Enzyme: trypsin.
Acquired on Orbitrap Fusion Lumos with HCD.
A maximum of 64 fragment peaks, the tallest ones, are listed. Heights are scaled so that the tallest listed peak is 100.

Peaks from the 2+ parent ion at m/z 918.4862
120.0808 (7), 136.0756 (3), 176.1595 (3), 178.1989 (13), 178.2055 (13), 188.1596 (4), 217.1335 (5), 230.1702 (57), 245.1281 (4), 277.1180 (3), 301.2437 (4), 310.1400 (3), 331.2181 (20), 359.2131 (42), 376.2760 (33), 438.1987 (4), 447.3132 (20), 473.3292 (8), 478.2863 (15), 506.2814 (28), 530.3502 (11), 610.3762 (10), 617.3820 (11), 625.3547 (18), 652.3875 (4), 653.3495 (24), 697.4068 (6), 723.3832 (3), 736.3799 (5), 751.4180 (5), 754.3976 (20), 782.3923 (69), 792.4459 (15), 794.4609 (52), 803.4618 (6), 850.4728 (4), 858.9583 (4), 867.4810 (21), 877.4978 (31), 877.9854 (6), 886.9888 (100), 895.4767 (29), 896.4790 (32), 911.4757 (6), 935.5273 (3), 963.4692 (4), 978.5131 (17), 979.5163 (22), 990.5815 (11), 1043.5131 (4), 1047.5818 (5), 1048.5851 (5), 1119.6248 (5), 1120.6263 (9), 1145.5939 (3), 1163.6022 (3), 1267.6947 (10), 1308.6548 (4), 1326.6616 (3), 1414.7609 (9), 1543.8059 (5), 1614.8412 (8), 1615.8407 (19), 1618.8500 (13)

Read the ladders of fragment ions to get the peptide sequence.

Neutral mass 1834.958 Da (precursor m/z 918.4862, 2+).

y ladder (C-terminus first), start = water + proton (19.018):
y1 376.2760: +357.2582 = K(+229.16)
y2 447.3132: +71.0372 = A
y3 610.3762: +163.0630 = Y
y4 697.4068: +87.0306 = S
y5 794.4609: +97.0541 = P
MH+ - last y ion: 1041.50 = an unread stretch

The b series is read from the N-terminus and starts from a proton (1.007):
b1 359.2131: +358.2058 = E with the terminal +229.16
b2 506.2814: +147.0683 = F
b3 653.3495: +147.0681 = F
b4 782.3923: +129.0428 = E
b5 895.4767: +113.0844 = L/I

Joining the ladders at b 895.4767 and y 794.4609: 147.03 = M(+15.99)

The spectrum is assigned to (+229.16)-EFFEIM(+15.99)PSYAK(+229.16), calculated mass 1834.958 Da. Caveat: nothing in these steps tells L from I.

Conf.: firm
Fragment ions:
  376.28 y1
  447.31 y2
  610.38 y3
  697.41 y4
  794.46 y5
  359.21 b1
  506.28 b2
  653.35 b3
  782.39 b4
  895.48 b5
  877.50 y6-CH4SO
  990.58 y7-CH4SO
  1119.62 y8-CH4SO
  978.51 b6-CH4SO
  331.22 a1
  478.29 a2
  625.35 a3
  754.40 a4
  867.48 a5
  120.08 immonium F
  136.08 immonium Y
  230.17 tag ion
  896.48 b5 isotope